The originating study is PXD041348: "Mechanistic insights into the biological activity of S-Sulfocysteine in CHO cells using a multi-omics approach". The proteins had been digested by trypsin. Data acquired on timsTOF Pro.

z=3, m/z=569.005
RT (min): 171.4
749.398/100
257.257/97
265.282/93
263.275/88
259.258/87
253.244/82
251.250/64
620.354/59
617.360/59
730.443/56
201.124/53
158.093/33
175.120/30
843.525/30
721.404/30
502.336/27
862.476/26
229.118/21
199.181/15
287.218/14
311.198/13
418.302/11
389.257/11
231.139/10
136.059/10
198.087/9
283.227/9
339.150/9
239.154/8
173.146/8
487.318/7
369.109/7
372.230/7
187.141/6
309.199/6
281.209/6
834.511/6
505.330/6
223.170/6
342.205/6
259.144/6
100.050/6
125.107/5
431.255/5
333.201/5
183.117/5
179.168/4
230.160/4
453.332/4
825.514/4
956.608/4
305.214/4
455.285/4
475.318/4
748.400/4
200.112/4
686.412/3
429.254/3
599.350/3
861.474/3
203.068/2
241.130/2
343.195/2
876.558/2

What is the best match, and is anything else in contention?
{"(+304.21)-LSDEILIDILTR": "high"}

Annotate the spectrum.
749.398  b_4
620.354  b_3
617.360  y_5
730.443  y_6
158.093  y_1-NH3
175.120  y_1
843.525  y_7
721.404  a_4
502.336  y_4
862.476  b_5
418.302  b_1
389.257  y_3
487.318  b_2-H2O
372.230  y_3-NH3
505.330  b_2
259.144  y_2-NH3
825.514  y_7-H2O
956.608  y_8
305.214  whole tag
455.285  int ILID
599.350  y_5-H2O

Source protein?
hexokinase (Hk1, A0A8C2LWA1), residues 33 to 44 (other genes whose proteins hold it: 1).

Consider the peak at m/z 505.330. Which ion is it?
mz=505.330; ion=b_2; description=the first 2 residues (LS), charge 1+

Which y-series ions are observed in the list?
y1, y3, y4, y5, y6, y7 and y8.